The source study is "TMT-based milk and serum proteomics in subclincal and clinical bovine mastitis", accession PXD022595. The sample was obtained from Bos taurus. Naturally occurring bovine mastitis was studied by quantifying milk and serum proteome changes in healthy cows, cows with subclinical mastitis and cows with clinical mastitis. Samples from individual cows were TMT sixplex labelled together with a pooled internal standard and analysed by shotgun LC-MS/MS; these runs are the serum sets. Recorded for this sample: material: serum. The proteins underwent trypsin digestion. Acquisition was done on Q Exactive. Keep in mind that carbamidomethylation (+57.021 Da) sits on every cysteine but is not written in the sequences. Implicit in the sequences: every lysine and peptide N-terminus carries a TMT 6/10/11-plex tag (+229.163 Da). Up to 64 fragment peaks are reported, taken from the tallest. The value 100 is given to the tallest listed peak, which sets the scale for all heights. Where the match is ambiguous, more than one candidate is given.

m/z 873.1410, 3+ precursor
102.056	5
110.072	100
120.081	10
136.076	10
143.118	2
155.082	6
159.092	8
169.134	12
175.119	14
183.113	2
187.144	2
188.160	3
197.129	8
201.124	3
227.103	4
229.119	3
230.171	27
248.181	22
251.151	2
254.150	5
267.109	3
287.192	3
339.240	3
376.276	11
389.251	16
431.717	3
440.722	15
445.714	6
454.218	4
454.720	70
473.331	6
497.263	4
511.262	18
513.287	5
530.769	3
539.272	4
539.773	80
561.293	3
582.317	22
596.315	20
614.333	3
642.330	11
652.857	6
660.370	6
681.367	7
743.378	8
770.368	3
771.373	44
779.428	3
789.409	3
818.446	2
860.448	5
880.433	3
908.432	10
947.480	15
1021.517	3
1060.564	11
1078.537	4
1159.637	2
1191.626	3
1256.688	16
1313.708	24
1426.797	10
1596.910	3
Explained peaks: 175.119 (y1); 389.251 (y3); 660.370 (y6); 789.409 (y7); 860.448 (y8); 947.480 (y9); 1060.564 (y10); 1159.637 (y11); 1256.688 (y12); 1313.708 (y13); 1426.797 (y14); 1596.910 (y16); 287.192 (b1); 513.287 (b3); 642.330 (b4); 771.373 (b5); 908.432 (b6); 454.720 (b6++); 1021.517 (b7); 511.262 (b7++); 1078.537 (b8); 539.773 (b8++); 1191.626 (b9); 596.315 (b9++); 652.857 (b10++); 681.367 (b11++); 779.428 (b13++); 445.714 (b6-H2O++); 530.769 (b8-H2O++); 614.333 (a4); 743.378 (a5); 880.433 (a6); 155.082 (int. GP); 169.134 (int. PV-CO); 183.113 (int. IS-H2O); 197.129 (int. PV); 201.124 (int. IS); 227.103 (int. PE); 229.119 (int. EV); 251.151 (int. HL); 254.150 (int. GPV); 267.109 (int. EH); 102.056 (imm(E)); 110.072 (imm(H)); 230.171 (intact tag)
Top hit: GPEEEHLGILGPVISAEVGDTIR [high, 99%]
Molecular formula: C112[13C]4H190N29[15N]O38
Monoisotopic mass: 2616.3962 Da
Precursor mass error: +1.9 ppm
Matched intensity: 82%
Backbone bonds with an ion: 18 of 22
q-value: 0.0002
From protein: ferroxidase (CP, A0A3Q1NJB1)
Location: 439-461
Species: Bos taurus
Observed mass: 2616.401 Da